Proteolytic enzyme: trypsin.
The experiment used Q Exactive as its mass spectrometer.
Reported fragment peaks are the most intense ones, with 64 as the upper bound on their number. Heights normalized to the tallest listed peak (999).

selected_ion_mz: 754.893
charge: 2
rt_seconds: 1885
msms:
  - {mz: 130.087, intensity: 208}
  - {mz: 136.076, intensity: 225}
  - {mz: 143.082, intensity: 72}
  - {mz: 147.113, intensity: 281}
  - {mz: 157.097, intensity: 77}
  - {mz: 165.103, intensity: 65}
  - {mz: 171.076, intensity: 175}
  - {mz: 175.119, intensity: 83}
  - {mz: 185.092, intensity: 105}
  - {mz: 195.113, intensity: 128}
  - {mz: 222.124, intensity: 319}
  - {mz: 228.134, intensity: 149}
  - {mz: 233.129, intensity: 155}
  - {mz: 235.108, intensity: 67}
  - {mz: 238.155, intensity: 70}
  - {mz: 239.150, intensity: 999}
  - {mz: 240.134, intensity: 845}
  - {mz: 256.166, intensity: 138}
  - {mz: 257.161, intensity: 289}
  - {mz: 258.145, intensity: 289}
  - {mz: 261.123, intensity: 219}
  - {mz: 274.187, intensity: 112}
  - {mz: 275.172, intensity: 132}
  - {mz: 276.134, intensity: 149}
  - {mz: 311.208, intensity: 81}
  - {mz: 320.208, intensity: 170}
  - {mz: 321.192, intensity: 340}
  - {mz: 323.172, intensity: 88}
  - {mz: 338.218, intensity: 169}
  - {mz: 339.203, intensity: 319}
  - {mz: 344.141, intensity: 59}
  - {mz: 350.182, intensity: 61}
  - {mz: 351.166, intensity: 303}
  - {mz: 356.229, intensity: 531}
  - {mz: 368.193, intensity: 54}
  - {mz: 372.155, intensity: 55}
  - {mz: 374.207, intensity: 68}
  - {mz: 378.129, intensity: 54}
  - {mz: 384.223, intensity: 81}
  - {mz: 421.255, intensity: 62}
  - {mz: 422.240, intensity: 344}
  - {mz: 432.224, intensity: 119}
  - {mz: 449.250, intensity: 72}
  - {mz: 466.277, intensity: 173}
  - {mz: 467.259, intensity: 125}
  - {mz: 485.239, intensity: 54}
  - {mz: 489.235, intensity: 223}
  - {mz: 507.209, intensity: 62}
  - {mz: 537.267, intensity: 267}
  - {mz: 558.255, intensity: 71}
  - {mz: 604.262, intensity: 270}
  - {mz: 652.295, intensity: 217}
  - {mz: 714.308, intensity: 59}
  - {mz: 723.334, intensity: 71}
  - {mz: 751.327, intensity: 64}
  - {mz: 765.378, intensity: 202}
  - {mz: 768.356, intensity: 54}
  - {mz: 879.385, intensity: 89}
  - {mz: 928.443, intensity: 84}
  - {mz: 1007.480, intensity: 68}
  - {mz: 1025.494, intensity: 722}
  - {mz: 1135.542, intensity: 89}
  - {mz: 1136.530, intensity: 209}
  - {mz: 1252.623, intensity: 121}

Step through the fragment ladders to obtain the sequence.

Precursor record: m/z 754.893 | charge 2+ | neutral mass 1507.771 Da.

y ladder, starting at 19.018 for water plus a proton, read from the C-terminus:
y1 147.113: +128.095 = K
y2 275.172: +128.059 = Q
y3 422.240: +147.068 = F
y4 537.267: +115.027 = D
y5 652.295: +115.028 = D
y6 765.378: +113.083 = L/I
y7 928.443: +163.065 = Y
y8 1025.494: +97.051 = P
y10 1252.623: +227.129 = a gap (could be A + R, or L/I + N, or Q + V, in either order)
Last y -> MH+ (whole peptide): 256.16 = a gap (could be K + Q, in either order)

The b-ion series, read from the N-terminus, with a start of 1.007 (one proton):
b2 257.161: +256.154 = a gap (could be K + Q, in either order)
b3 356.229: +99.068 = V

Across the two ladders, b 356.229 to the complement of y 1025.494: 128.06 = Q

So far the sequence reads <256.154>VQPYLDDFQK, with masses in place of the unread parts. L = Leu or Ile.

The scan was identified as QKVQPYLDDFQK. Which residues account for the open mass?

256.154: QK, 256.154 by calculation
Peptide mass: 1507.767 Da (calculated).

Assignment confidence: 0.99
Annotated peaks:
130.087: y1-NH3+
136.076: Y immonium
147.113: y1+
228.134: int VQ
233.129: int PY-CO
239.150: b2-H2O+
240.134: b2-NH3+
257.161: b2+
258.145: y2-NH3+
261.123: int PY
275.172: y2+
276.134: int FQ
338.218: b3-H2O+
339.203: b3-NH3+
356.229: b3+
374.207: int PYL
378.129: int DDF
422.240: y3+
466.277: b4-H2O+
467.259: b4-NH3+
489.235: int PYLD
507.209: int YLDD
537.267: y4+
604.262: int PYLDD
652.295: y5+
751.327: int PYLDDF
765.378: y6+
928.443: y7+
1007.480: y8-H2O+
1025.494: y8+
1135.542: y9-H2O+
1136.530: y9-NH3+
1252.623: y10+